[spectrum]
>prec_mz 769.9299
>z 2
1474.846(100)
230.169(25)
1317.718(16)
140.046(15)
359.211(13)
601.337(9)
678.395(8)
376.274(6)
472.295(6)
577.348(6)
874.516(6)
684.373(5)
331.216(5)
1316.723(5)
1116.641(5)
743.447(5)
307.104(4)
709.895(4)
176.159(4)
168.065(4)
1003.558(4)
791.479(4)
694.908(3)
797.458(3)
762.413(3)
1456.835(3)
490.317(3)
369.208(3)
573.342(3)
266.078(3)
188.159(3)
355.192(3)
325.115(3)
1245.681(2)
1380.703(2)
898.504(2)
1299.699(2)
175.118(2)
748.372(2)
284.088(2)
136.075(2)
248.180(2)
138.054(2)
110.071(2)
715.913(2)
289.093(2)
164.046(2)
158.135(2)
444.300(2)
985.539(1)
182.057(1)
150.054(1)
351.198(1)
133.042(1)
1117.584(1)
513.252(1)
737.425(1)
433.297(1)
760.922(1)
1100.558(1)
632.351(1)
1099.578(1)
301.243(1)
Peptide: (+229.16)-ELEM(+15.99)ITSNK(+229.16), very high, 99%
Chemical formula: C60[13C]8H117N13[15N]2O22S
Error: +1.6 ppm
Intensity explained: 35%
Source protein: VWFA domain-containing protein (NEMVEDRAFT_v1g207953, A7S7E3)
Position in protein: 7713-7721
Organism: Nematostella vectensis
Order taken from the database: none
Annotation:
m/z 376.27: y1+ +K(+229.16)
m/z 490.32: y2+ +N
m/z 577.35: y3+ +S
m/z 678.40: y4+ +T
m/z 791.48: y5+ +I
m/z 359.21: b1+ +(+229.16)-E
m/z 472.30: b2+ +L
m/z 601.34: b3+ +E
m/z 748.37: b4+ +M(+15.99)
m/z 874.52: y6-CH4SO+
m/z 1003.56: y7-CH4SO+
m/z 1116.64: y8-CH4SO+
m/z 684.37: b4-CH4SO+
m/z 797.46: b5-CH4SO+
m/z 898.50: b6-CH4SO+
m/z 985.54: b7-CH4SO+
m/z 1099.58: b8-CH4SO+
m/z 331.22: a1+
m/z 444.30: a2+
m/z 573.34: a3+
m/z 760.92: precursor-H2O++
m/z 230.17: whole tag

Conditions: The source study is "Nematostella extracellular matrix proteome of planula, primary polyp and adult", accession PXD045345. The sample originates from Nematostella vectensis. The sample: material: decellularized mesoglea (extracellular matrix). Digest: trypsin. Note that the instrument was Q Exactive.